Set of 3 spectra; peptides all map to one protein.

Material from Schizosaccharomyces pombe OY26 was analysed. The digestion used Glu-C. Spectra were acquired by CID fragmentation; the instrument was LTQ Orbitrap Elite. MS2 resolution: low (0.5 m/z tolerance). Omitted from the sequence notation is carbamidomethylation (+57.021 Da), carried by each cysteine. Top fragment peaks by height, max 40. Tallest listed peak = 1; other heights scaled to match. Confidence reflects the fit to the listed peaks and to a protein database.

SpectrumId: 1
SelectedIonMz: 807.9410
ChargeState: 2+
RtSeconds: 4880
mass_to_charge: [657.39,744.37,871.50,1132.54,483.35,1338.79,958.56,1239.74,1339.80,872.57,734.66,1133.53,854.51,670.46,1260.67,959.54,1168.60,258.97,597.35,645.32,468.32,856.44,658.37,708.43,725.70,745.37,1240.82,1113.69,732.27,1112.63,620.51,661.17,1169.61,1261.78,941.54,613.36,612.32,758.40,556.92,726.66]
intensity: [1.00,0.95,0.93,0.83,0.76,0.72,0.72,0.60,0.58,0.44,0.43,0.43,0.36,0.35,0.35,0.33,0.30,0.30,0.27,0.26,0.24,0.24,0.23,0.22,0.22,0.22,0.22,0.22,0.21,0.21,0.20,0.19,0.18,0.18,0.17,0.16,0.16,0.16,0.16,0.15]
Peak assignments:
657.39,y(6)
744.37,y(7)
1132.54,y(10)
1260.67,y(11)
483.35,b(4)
708.43,b(6)
871.50,b(7)
958.56,b(8)
1168.60,b(10)
1239.74,b(11)
620.51,b(11)²⁺
1338.79,b(12)
734.66,b(13)²⁺
854.51,b(7)-NH3
941.54,b(8)-NH3
658.37,y(6) isotope
745.37,y(7) isotope
872.57,b(7) isotope
959.54,b(8) isotope
1133.53,y(10) isotope
1169.61,b(10) isotope
1240.82,b(11) isotope
1261.78,y(11) isotope
1339.80,b(12) isotope
Match: LLKQPQYSPLAVEE
Chance of being right: 99%

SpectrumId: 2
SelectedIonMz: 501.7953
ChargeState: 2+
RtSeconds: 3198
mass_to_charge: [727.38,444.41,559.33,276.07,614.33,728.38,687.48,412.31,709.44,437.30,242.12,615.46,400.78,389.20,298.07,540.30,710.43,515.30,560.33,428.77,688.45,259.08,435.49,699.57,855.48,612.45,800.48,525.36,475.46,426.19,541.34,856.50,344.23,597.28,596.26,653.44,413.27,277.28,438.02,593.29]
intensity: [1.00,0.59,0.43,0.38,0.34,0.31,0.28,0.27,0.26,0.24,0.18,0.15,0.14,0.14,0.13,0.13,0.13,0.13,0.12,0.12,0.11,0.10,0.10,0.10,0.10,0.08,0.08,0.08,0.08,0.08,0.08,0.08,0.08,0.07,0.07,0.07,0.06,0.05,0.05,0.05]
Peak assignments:
276.07,y(2)
389.20,y(3)
559.33,y(5)
687.48,y(6)
344.23,y(6)²⁺
800.48,y(7)
400.78,y(7)²⁺
444.41,y(8)²⁺
515.30,b(5)
614.33,b(6)
727.38,b(7)
855.48,b(8)
259.08,y(2)-NH3
298.07,b(3)-H2O
426.19,b(4)-H2O
596.26,b(6)-H2O
597.28,b(6)-NH3
709.44,b(7)-H2O
560.33,y(5) isotope
615.46,b(6) isotope
688.45,y(6) isotope
728.38,b(7) isotope
Match: DSLKAVIKE
Chance of being right: 99%

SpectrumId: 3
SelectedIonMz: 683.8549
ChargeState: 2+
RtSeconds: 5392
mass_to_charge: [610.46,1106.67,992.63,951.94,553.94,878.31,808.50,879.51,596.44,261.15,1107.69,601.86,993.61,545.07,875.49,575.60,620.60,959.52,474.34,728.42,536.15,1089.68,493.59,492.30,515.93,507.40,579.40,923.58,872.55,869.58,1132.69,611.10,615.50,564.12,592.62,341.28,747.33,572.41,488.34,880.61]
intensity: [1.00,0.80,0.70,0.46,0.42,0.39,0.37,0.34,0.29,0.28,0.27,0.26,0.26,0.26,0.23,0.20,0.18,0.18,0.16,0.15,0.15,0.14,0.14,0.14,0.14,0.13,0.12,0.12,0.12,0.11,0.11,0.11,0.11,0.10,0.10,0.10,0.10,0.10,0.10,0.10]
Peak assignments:
261.15,y(2)
488.34,y(4)
747.33,y(7)
875.49,y(8)
1132.69,y(11)
492.30,b(5)
808.50,b(8)
992.63,b(10)
1106.67,b(11)
553.94,b(11)²⁺
474.34,b(5)-H2O
1089.68,b(11)-NH3
610.46,y(12)²⁺ or b(12)²⁺
993.61,b(10) isotope
1107.69,b(11) isotope
Match: FSSGIKGMALNLE
Chance of being right: 99%

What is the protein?
ATP synthase subunit alpha, mitochondrial (atp1, P24487).

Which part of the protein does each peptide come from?
FSSGIKGMALNLE (83-95), LLKQPQYSPLAVEE (455-468), DSLKAVIKE (523-531).

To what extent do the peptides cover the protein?
The protein has 536 residues and they cover 36 of them (7%).